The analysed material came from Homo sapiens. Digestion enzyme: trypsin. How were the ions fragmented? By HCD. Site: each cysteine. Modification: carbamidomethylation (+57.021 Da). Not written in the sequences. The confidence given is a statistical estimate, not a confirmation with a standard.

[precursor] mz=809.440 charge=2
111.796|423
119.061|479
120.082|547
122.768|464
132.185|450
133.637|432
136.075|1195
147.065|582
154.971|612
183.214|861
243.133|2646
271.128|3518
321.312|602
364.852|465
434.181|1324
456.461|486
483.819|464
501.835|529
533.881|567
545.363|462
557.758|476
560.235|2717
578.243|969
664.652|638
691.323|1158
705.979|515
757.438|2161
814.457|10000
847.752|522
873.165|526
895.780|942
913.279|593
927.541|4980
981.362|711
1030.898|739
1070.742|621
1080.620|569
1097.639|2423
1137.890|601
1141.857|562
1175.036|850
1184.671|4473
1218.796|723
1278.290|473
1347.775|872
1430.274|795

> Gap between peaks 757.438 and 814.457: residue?
The gap comes to 57.019. The residue that fits is glycine (G), residue mass 57.021.

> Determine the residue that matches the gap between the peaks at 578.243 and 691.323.
The step is 113.080; leucine or isoleucine (L/I) has residue mass 113.084 and matches it.

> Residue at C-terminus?
R (arginine).

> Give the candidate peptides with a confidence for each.
1) [+42.0106]-DLYSGLIGPLIVCR - 99%

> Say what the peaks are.
136.075 immonium Y | 243.133 a2 | 271.128 b2 | 560.235 b5-18 | 578.243 b5 | 691.323 b6 | 757.438 y6 | 814.457 y7 | 927.541 y8 | 1080.620 y10-17 | 1097.639 y10

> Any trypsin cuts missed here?
No.

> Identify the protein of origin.
Ceruloplasmin (CP, P00450), residues 888 to 901.

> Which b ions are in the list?
b2, b5 and b6.